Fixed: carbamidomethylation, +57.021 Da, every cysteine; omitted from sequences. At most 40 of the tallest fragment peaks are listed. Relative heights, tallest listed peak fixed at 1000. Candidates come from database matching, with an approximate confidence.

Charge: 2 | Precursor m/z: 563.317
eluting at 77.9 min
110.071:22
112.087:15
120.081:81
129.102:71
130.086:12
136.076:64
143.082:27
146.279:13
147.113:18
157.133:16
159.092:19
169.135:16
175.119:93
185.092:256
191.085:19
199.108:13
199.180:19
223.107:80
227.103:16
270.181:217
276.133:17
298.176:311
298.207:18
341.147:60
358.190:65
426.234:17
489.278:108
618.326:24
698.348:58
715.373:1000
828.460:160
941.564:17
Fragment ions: y1 +R (175.119); y4 +NLS (489.278); y5 +E (618.326); y6 +P (715.373); y6^2+ (358.190); y7 +I (828.460); b2 +(ac)-AA (185.092); b3 +L (298.176); y6-17 (698.348); a3 (270.181); PE-28 internal (199.108); PE internal (227.103); PEN internal (341.147); immonium R-17 (112.087)
Proposed peptides:
  (ac)-AALIPENLSR (confidence 0.99)
Mods: acetylation on the N-terminus | Elemental formula: C49H84N14O16 | Share of listed intensity explained: 81% | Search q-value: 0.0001 | Measured neutral mass: 1124.619 Da

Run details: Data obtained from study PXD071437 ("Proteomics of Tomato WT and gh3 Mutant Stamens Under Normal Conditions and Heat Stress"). The analysed material came from Solanum lycopersicum. The sample: strain: Micro-Tom; material: stamens from 10 mm floral buds. Proteolysis was carried out with trypsin. These spectra were measured on Q Exactive.